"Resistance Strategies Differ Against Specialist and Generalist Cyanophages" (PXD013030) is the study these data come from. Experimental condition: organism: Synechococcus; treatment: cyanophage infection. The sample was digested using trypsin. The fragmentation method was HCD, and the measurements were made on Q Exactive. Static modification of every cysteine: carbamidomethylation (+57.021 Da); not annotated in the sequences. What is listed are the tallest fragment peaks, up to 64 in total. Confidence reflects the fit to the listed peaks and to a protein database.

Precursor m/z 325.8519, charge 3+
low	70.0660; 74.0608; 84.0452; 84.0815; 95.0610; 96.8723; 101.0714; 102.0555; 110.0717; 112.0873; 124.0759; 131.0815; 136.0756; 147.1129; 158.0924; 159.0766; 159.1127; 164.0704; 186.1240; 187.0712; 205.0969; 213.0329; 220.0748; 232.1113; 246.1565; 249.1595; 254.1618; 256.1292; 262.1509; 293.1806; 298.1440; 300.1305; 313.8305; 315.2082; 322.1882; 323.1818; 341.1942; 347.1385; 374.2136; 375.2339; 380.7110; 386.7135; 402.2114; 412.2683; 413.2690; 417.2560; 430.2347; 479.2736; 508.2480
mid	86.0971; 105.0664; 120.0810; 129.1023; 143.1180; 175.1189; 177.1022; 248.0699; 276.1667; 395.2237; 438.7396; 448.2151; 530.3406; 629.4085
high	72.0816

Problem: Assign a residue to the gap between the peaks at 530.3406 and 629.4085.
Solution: The spacing of 99.0679 matches valine (V), whose residue mass is 99.0684.

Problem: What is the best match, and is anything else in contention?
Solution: VSCVLNKR (very high)

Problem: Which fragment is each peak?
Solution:
- 72.08: V immonium
- 84.08: K-NH3 immonium
- 86.10: L/I immonium
- 112.09: R-NH3 immonium
- 158.09: y1-NH3
- 159.11: a2
- 175.12: y1
- 220.07: internal SC-CO
- 248.07: internal SC
- 315.21: y5(2+)
- 347.14: b3
- 386.71: y6-NH3(2+)
- 395.22: y6(2+)
- 417.26: y3
- 438.74: y7(2+)
- 530.34: y4
- 629.41: y5